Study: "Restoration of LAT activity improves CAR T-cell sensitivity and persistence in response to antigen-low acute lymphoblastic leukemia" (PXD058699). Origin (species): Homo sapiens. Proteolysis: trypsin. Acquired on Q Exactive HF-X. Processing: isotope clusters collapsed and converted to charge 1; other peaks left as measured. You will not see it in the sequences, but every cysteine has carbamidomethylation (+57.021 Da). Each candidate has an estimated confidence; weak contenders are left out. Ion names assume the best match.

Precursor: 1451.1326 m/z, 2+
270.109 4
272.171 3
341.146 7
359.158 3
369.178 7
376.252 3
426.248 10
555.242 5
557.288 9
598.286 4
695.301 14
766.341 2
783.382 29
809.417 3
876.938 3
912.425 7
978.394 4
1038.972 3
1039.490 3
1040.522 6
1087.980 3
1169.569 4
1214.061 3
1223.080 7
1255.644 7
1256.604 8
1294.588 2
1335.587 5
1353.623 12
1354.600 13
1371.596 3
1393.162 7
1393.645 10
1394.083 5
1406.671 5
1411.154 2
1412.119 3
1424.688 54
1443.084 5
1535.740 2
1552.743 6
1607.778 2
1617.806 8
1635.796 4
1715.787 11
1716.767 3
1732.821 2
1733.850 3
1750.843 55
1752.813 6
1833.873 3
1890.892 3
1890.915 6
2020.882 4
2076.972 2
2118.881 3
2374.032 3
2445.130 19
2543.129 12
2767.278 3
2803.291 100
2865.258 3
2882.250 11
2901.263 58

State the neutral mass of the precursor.
Take the m/z, subtract 1.00728, multiply what remains by 2, and you get 2900.251 Da.

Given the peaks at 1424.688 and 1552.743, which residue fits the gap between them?
The gap amounts to 128.055; the matching residue is glutamine (Q) at residue mass 128.059.

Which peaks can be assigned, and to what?
2901.263: prec
1750.843: y16
1424.688: y13
783.382: y7
2445.130: y24-H3PO4
2543.129: y24
426.248: y4
557.288: y5
1256.604: y11
912.425: y8
1223.080: y24-H3PO4++
341.146: b4-H2O
369.178: internal PAAE
1552.743: y14
1040.522: y9
1406.671: y13-H2O
555.242: internal PAAEGE
270.109: b3-H2O
598.286: b7
1169.569: y10
1635.796: y15-H2O
1890.892: y18-H3PO4
359.158: b4
2118.881: b21
1833.873: y17-H3PO4
1038.972: y20-H3PO4++
272.171: y2
1087.980: y20++
2076.972: y20-H3PO4
766.341: b9-H2O
1732.821: y16-H2O
1535.740: y14-NH3

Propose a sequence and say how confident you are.
[Acetyl]-SASAPAAEGEGT[Phospho]PTQPASEKEPEMPGPR 98%

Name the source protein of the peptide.
Protein DEK (DEK, P35659), residues 2 to 29.

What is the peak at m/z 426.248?
The ion at m/z 426.248 is y4, corresponding to the last 4 residues (PGPR), charge 1+.